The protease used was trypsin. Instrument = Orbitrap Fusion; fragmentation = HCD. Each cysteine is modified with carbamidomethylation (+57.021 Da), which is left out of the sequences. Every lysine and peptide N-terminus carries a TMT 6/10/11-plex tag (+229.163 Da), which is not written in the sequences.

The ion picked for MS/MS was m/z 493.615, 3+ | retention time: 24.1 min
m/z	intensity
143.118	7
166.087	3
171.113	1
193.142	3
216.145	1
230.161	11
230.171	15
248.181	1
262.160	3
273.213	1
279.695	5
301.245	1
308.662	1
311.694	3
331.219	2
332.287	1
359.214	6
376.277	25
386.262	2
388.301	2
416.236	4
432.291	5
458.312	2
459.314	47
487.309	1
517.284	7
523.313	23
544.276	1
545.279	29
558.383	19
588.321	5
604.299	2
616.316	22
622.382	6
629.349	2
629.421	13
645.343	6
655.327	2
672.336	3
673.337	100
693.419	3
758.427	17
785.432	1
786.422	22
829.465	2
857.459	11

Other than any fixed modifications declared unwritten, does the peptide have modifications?
Yes. Modification list: oxidation on M9.

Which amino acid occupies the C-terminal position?
Lysine (K).

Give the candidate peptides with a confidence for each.
EGEAGIAVM[+15.9949]K
How sure: 0.99
Other contenders: none found

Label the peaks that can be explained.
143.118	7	GI-CO internal
166.087	3	none
171.113	1	GI internal
193.142	3	none
216.145	1	none
230.161	11	y2-CH4SO²⁺
230.171	15	whole tag
248.181	1	none
262.160	3	y2²⁺
273.213	1	none
279.695	5	y3-CH4SO²⁺
301.245	1	none
308.662	1	none
311.694	3	y3²⁺
331.219	2	a1
332.287	1	none
359.214	6	b1
376.277	25	y1
386.262	2	none
388.301	2	none
416.236	4	b2
432.291	5	none
458.312	2	none
459.314	47	y2-CH4SO
487.309	1	none
517.284	7	a3
523.313	23	y2
544.276	1	none
545.279	29	b3
558.383	19	y3-CH4SO
588.321	5	a4
604.299	2	none
616.316	22	b4
622.382	6	y3
629.349	2	none
629.421	13	y4-CH4SO
645.343	6	a5
655.327	2	b5-H2O
672.336	3	none
673.337	100	b5
693.419	3	y4
758.427	17	a6
785.432	1	none
786.422	22	b6
829.465	2	a7
857.459	11	b7

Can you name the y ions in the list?
y1, y2, y3 and y4.

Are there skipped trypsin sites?
No.